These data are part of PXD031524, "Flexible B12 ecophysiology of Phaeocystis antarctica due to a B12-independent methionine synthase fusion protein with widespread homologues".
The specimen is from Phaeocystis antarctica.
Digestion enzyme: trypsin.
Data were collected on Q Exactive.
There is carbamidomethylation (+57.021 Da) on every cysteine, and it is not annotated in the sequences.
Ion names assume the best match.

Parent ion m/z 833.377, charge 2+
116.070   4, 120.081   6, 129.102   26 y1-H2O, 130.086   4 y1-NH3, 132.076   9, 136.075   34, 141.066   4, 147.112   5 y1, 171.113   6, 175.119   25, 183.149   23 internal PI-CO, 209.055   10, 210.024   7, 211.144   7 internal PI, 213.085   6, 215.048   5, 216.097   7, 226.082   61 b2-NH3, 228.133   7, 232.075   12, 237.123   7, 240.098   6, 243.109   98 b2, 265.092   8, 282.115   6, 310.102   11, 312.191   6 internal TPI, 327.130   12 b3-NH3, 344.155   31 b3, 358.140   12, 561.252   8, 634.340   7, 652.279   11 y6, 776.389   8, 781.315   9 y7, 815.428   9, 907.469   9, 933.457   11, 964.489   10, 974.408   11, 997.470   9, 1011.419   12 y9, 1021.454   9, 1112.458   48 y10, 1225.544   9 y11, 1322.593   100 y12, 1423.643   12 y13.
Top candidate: NQTPITTEEGMDMAK (secure, 99%)
Modified residues: none; Formula: C67H112N18O27S2; Calculated monoisotopic mass: 1664.7386 Da; Explained intensity: 63%; Protein: Uncharacterized protein (PANT1444_LOCUS16950, A0A7S0F3M7); Protein positions: 150-164; Neutral mass: 1664.739 Da; Order not fixed by the main ion series: N1-Q2, T7-E8, G10-A14